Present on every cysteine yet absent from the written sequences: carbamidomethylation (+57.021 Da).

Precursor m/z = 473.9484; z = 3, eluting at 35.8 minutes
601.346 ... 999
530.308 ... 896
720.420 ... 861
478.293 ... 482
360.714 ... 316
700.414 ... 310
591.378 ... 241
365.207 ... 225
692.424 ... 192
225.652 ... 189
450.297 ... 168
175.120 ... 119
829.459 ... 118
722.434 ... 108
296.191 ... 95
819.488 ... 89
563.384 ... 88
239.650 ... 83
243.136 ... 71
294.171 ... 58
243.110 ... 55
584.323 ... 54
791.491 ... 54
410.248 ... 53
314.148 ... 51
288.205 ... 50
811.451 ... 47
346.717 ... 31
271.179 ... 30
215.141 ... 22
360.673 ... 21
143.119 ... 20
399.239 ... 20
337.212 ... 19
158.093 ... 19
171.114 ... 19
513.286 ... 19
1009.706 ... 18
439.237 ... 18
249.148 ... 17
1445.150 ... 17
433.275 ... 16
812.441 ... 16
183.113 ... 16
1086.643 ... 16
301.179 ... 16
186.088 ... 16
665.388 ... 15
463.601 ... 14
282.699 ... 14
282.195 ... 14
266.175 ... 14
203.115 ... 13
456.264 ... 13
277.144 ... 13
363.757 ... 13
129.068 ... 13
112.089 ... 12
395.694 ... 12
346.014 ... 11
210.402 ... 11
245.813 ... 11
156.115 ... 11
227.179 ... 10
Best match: RHAILEVAGGQLR
Chance of being right: 99%
Modifications: none | Mass error: +9.0 ppm | Intensity explained: 91% | Cleavages seen: 9 of 12 | Protein match: Aprataxin and PNK-like factor (APLF, Q8IW19) | Protein positions: 41-53 | Organism: Homo sapiens | Precursor neutral mass: 1418.823 Da
Fragment assignments: 112.089 [immonium R-17] | 129.068 [internal-AG] | 143.119 [internal-VA-28] | 158.093 [y1-17] | 171.114 [internal-VA] | 175.120 [y1] | 186.088 [internal-GQ] | 215.141 [internal-LE-28] | 227.179 [internal-IL] | 239.650 [b4(2+)] | 243.110 [internal-GGQ] | 243.136 [internal-LE] | 266.175 [a2] | 271.179 [y2-17] | 277.144 [b2-17] | 288.205 [y2] | 294.171 [b2] | 296.191 [b5(2+)] | 301.179 [y6(2+)] | 314.148 [internal-AGGQ] | 337.212 [a3] | 360.714 [b6(2+)] | 365.207 [b3] | 399.239 [y3-17] | 410.248 [b7(2+)] | 450.297 [a4] | 456.264 [y4-17] | 478.293 [b4] | 513.286 [y5-17] | 530.308 [y5] | 563.384 [a5] | 584.323 [y6-17] | 591.378 [b5] | 601.346 [y6] | 692.424 [a6] | 700.414 [y7] | 720.420 [b6] | 791.491 [a7] | 811.451 [y8-18] | 819.488 [b7] | 829.459 [y8]

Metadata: The sample originates from Homo sapiens. The digest was prepared with trypsin. Method used for fragmentation: HCD.